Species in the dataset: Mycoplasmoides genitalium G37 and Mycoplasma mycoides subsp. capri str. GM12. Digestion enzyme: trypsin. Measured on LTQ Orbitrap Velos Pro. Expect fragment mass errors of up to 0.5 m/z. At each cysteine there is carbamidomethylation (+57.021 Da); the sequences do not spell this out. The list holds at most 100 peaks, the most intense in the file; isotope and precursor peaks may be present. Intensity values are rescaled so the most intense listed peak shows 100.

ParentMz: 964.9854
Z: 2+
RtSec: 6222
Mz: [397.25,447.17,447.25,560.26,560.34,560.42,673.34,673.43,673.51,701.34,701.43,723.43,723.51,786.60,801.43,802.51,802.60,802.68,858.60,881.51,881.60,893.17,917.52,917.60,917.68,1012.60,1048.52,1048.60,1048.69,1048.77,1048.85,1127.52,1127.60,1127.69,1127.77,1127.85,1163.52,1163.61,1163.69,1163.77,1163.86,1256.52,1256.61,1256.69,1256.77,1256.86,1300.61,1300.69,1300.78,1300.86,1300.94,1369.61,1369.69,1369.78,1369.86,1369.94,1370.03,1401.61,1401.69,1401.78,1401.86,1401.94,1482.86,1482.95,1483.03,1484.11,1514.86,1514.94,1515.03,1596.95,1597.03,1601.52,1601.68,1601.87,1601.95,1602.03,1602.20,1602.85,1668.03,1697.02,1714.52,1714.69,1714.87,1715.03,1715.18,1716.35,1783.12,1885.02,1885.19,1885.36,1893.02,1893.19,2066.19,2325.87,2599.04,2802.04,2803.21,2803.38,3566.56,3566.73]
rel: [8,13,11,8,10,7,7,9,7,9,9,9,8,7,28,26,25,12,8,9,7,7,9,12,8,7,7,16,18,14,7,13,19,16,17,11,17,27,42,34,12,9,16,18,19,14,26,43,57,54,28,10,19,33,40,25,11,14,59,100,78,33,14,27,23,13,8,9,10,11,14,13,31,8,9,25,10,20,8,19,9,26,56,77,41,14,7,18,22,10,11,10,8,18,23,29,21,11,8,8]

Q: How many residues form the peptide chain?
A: Its length is 17 residues.

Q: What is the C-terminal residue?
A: The residue is lysine (K).

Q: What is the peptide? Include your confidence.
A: TILSITHDMDEILNADK, 99%

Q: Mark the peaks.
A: b4-H2O = 397.25; y4 = 447.17; y5 = 560.34; y6 = 673.43; y12²⁺ = 701.43; y14²⁺ = 801.43; y7 = 802.68; b8 = 881.51; y8 = 917.60; b9 = 1012.60; y9 = 1048.69; b10 = 1127.60; y10 = 1163.69; b11 = 1256.77; y11 = 1300.78; b12 = 1369.86; y12 = 1401.78; b13 = 1482.95; y13 = 1515.03; b14 = 1597.03; y14 = 1601.68; b15 = 1668.03; y15-H2O = 1697.02; y15 = 1715.03; b16 = 1783.12

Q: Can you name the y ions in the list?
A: y4, y5, y6, y7, y8, y9, y10, y11, y12, y13, y14 and y15.

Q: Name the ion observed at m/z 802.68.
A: The m/z 802.68 peak is y7, meaning the last 7 residues (EILNADK), charge 1+.